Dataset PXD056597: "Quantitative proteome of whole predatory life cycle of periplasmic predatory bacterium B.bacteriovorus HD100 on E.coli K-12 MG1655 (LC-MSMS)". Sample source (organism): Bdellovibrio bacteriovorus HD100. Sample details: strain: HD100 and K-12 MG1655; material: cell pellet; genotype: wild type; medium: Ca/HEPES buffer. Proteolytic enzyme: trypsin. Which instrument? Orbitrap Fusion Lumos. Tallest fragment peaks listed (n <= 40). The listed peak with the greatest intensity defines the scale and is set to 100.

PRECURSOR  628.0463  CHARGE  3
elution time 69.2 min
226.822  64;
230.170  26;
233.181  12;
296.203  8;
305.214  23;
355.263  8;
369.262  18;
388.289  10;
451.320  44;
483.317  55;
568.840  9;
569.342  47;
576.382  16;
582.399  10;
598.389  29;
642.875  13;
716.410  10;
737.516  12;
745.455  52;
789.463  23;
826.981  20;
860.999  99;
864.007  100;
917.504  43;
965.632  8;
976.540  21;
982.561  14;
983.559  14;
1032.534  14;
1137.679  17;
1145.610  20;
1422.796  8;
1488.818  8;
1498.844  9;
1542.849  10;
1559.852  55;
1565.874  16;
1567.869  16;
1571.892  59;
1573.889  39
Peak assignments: 451.320 y1+, 598.389 y2+, 745.455 y3+, 917.504 y5+, 1032.534 y6+, 1145.610 y7+, 737.516 b1+, 369.262 b1++, 965.632 b3+, 483.317 b3++, 1137.679 b5+, 569.342 b5++, 642.875 b6++, 716.410 b7++, 305.214 cleaved tag
Top hit: (+304.21)-K(+304.21)IDGDFFK(+304.21) [near certain, 99%]
Modifications: a TMTpro tag on the N-terminus, a TMTpro tag on K1 and a TMTpro tag on K8
Precursor error: -0.6 ppm
Intensity explained: 37%
Protein: Malonyl CoA-acyl carrier protein transacylase (fabD, Q6MLJ6)
Residues: 295-302
Taxon: Bdellovibrio bacteriovorus
Observed mass: 1881.117 Da
Order not fixed by the main ion series: G4-D5